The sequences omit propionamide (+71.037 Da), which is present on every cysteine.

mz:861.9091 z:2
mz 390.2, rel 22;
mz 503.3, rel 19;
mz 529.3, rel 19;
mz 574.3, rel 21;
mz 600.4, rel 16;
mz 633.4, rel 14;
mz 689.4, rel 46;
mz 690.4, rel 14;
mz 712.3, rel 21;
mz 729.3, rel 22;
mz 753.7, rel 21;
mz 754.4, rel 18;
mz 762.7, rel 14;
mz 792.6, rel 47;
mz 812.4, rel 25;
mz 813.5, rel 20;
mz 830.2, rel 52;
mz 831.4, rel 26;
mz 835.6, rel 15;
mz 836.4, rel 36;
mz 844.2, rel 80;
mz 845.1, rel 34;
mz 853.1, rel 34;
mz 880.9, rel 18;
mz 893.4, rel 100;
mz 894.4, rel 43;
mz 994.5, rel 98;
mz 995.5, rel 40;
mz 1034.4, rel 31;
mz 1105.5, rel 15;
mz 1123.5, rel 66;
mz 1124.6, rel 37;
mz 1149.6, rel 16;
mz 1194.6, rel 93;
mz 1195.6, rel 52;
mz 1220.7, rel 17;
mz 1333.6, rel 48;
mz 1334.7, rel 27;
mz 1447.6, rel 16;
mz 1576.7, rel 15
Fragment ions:
y3 +NEK 390.2
y4 +L 503.3
y5 +A 574.3
y6 +D 689.4
y7 +F 836.4
y8 +G 893.4
y9 +T 994.5
y10 +E 1123.5
y11 +A 1194.6
y14++ +NSE 762.7
b5 529.3
b6 +A 600.4
b7 +E 729.3
b10 +TGF 1034.4
b11 +D 1149.6
b12 +A 1220.7
b13 +L 1333.6
b14 +N 1447.6
b15 +E 1576.7
y10-H2O 1105.5
b7-NH3 712.3
b8-H2O or y15++ 812.4
p-H2O++ 853.1
y6 isotope 690.4
y8 isotope 894.4
y9 isotope 995.5
y10 isotope 1124.6
y11 isotope 1195.6
b13 isotope 1334.7
Peptide call: VVNSEAETGFDALNEK
Confidence: secure
Not ruled out: n/a
Monoisotopic mass: 1721.8108 Da
Precursor error: -4.2 ppm
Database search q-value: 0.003
Protein match: Chaperonin GroEL (groEL, Q18CT5)
Residues: 468-483
Taxon: Clostridioides difficile
Neutral mass: 1721.804 Da
Residues the ladder does not order: N3-E5

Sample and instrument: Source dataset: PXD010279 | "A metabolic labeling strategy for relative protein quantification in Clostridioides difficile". The biological source of the sample is Clostridioides difficile 630. Digested with trypsin. The mass spectrometer used was LTQ Orbitrap Velos, with CID as the fragmentation method. Fragment m/z values are accurate only to about 0.5.